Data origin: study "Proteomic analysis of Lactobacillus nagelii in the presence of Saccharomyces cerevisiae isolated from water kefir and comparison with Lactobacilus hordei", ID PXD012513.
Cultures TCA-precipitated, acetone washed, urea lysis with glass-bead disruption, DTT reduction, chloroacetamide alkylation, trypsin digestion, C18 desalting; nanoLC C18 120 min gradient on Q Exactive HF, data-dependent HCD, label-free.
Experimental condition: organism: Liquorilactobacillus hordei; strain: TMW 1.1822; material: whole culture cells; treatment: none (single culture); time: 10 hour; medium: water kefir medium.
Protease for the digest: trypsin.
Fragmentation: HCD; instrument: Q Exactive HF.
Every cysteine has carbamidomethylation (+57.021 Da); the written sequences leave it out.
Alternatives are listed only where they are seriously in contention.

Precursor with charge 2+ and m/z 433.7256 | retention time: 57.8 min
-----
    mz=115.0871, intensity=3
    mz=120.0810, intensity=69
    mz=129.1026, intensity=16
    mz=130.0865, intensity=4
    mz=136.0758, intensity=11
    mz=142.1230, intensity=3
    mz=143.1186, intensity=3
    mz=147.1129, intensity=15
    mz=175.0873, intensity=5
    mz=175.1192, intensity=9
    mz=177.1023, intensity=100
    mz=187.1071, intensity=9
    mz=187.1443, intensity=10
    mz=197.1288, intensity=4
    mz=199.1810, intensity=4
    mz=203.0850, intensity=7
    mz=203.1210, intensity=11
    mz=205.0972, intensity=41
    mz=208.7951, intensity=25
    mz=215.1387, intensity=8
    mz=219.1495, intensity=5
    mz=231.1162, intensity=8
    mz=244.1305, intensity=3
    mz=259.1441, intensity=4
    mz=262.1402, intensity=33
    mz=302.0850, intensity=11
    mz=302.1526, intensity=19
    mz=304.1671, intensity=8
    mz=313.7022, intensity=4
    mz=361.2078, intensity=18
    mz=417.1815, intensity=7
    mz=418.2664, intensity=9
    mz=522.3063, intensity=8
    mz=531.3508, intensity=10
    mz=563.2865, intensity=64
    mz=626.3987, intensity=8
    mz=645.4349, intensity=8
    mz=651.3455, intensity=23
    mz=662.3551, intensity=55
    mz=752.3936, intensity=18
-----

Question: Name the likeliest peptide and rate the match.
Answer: GFVMAVDK
Estimated confidence: 0.99

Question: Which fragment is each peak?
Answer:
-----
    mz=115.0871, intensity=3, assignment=?
    mz=120.0810, intensity=69, assignment=Imm-F
    mz=129.1026, intensity=16, assignment=y1-H2O
    mz=130.0865, intensity=4, assignment=y1-NH3
    mz=136.0758, intensity=11, assignment=?
    mz=142.1230, intensity=3, assignment=?
    mz=143.1186, intensity=3, assignment=?
    mz=147.1129, intensity=15, assignment=y1
    mz=175.0873, intensity=5, assignment=?
    mz=175.1192, intensity=9, assignment=?
    mz=177.1023, intensity=100, assignment=a2
    mz=187.1071, intensity=9, assignment=?
    mz=187.1443, intensity=10, assignment=?
    mz=197.1288, intensity=4, assignment=?
    mz=199.1810, intensity=4, assignment=?
    mz=203.0850, intensity=7, assignment=internal MA
    mz=203.1210, intensity=11, assignment=internal VM-CO
    mz=205.0972, intensity=41, assignment=b2
    mz=208.7951, intensity=25, assignment=?
    mz=215.1387, intensity=8, assignment=?
    mz=219.1495, intensity=5, assignment=?
    mz=231.1162, intensity=8, assignment=internal VM
    mz=244.1305, intensity=3, assignment=y2-H2O
    mz=259.1441, intensity=4, assignment=?
    mz=262.1402, intensity=33, assignment=y2
    mz=302.0850, intensity=11, assignment=?
    mz=302.1526, intensity=19, assignment=internal VMA
    mz=304.1671, intensity=8, assignment=b3
    mz=313.7022, intensity=4, assignment=?
    mz=361.2078, intensity=18, assignment=y3
    mz=417.1815, intensity=7, assignment=internal MAVD
    mz=418.2664, intensity=9, assignment=?
    mz=522.3063, intensity=8, assignment=?
    mz=531.3508, intensity=10, assignment=?
    mz=563.2865, intensity=64, assignment=y5
    mz=626.3987, intensity=8, assignment=?
    mz=645.4349, intensity=8, assignment=?
    mz=651.3455, intensity=23, assignment=?
    mz=662.3551, intensity=55, assignment=y6
    mz=752.3936, intensity=18, assignment=?
-----

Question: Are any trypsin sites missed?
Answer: Zero.

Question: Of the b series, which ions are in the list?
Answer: b2 and b3.

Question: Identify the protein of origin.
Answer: Diaminopimelate decarboxylase (lysA, A0A3Q8CTR0, Liquorilactobacillus hordei), residues 218 to 225.

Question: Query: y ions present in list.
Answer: y1, y2, y3, y5 and y6.